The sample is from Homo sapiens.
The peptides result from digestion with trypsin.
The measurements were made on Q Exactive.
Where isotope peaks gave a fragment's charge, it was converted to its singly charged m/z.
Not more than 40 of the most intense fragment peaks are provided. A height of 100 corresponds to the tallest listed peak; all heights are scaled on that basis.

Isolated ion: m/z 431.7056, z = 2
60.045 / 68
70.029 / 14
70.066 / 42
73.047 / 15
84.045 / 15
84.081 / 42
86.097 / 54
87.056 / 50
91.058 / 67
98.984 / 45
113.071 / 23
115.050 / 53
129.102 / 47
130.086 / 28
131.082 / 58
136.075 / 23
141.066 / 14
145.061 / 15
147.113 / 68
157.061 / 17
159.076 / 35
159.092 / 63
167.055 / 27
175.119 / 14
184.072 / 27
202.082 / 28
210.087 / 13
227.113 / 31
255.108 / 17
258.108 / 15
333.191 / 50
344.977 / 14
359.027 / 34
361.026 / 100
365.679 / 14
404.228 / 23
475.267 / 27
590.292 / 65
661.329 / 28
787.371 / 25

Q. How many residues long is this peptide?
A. The peptide has 9 residues.

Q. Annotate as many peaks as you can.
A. 147.113 [y1], 333.191 [y2], 404.228 [y3], 475.267 [y4], 590.292 [y5], 661.329 [y6], 115.050 [b2], 202.082 [b3], 129.102 [y1-18], 130.086 [y1-17], 365.679 [y7-18^2], 787.371 [y8-18], 184.072 [b3-18], 255.108 [b4-18], 87.056 [a2], 131.082 [int SA-28], 141.066 [int SA-18], 145.061 [int GS], 159.076 [int SA], 258.108 [int ADA], 60.045 [immonium S], 84.081 [immonium K-17], 159.092 [immonium W]

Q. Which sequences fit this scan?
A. GGSADAAWK - almost certain

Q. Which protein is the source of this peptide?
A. Protein HEG homolog 1 (HEG1, Q9ULI3), residues 102 to 110.

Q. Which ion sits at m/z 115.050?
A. m/z 115.050 corresponds to b2, i.e. the first 2 residues (GG), charge 1+.